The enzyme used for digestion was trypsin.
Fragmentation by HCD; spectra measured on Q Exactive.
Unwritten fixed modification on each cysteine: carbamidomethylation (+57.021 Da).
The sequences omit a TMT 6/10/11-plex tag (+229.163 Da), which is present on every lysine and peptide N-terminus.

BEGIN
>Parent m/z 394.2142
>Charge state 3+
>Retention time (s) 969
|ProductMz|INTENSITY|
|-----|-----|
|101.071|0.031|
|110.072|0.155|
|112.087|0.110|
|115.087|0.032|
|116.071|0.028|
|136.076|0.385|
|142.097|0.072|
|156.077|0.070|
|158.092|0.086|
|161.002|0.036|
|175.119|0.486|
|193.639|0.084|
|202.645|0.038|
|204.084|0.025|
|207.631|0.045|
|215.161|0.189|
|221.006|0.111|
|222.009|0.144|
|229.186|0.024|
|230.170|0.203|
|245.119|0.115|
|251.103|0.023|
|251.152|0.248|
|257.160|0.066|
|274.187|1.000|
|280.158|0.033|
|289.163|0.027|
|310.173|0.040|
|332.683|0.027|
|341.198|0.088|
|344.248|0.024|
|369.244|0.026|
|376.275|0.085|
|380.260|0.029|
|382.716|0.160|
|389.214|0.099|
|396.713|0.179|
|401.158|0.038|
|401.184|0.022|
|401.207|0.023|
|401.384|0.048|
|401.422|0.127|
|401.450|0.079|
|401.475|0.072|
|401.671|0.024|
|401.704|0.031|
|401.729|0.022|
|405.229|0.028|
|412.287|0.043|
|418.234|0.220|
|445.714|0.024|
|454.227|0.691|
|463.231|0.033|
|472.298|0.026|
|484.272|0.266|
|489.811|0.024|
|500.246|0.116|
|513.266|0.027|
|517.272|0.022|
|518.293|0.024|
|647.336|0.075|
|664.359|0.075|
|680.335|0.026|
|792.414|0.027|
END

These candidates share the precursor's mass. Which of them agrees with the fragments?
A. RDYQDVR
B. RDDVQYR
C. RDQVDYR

RDYQDVR (A). Matched b and y ions per candidate: 12 for A, 4 for B and 4 for C.

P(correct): 99%
Peak assignments: y_2 at 274.19, b_5++ at 454.23, y_1 at 175.12, imm. Y at 136.08, b_2-NH3 at 484.27, b_2++ at 251.15, cleaved tag at 230.17, b_4++ at 396.71, y_4-NH3 at 500.25, imm. R-NH3 at 112.09, y_3 at 389.21, y_1-NH3 at 158.09, b_1++ at 193.64, b_3 at 664.36, b_3-NH3 at 647.34, y_2-NH3 at 257.16, imm. Q at 101.07, b_3++ at 332.68, b_4 at 792.41, y_5 at 680.34, b_5-NH3++ at 445.71, y_4 at 517.27